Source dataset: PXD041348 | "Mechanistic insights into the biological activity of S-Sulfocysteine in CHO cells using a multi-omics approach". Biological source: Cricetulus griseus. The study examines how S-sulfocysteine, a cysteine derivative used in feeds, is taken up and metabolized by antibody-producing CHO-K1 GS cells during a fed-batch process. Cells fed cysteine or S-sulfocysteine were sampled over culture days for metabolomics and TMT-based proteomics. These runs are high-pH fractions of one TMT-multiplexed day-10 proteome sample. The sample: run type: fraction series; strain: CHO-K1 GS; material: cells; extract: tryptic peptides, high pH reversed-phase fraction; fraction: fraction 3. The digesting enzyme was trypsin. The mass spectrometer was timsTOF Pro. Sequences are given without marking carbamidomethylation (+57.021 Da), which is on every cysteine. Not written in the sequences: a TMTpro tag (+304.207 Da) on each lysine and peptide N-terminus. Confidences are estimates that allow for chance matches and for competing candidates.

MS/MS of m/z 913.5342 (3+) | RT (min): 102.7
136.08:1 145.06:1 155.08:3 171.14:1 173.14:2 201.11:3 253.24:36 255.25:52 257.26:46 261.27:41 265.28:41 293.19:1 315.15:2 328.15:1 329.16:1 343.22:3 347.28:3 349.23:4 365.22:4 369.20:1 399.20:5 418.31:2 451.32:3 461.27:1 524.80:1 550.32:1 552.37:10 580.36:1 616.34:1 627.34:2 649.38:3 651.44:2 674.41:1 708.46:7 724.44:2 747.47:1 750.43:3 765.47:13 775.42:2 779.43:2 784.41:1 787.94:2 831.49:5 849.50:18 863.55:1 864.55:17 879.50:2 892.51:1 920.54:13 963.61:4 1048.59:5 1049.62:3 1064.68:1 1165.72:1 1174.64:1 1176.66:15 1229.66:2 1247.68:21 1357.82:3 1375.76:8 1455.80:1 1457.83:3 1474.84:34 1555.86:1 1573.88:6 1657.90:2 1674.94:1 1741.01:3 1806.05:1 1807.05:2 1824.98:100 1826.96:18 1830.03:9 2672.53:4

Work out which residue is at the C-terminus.
Lysine (K).

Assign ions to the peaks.
b12: 1474.84
b10: 1247.68
b6: 849.50
y6: 864.55
b9: 1176.66
y5: 765.47
b7: 920.54
y2: 552.37
b11: 1375.76
y4: 708.46
b13: 1573.88
b6-H2O: 831.49
b8: 1048.59
y7: 963.61
b5: 750.43
b4: 649.38
y1: 451.32
y3: 651.44
b14-NH3: 1657.90
b3: 550.32
y9: 1165.72
b13-H2O: 1555.86
y5-H2O: 747.47
y8: 1064.68
b14: 1674.94

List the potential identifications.
#1 SGTVTVAQQAQVVTTVVGGVTK - 99%

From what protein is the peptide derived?
Host cell factor 1 (H671_xg20129, A0A061HY31), residues 638 to 659 (not unique: other genes encoding it, 2).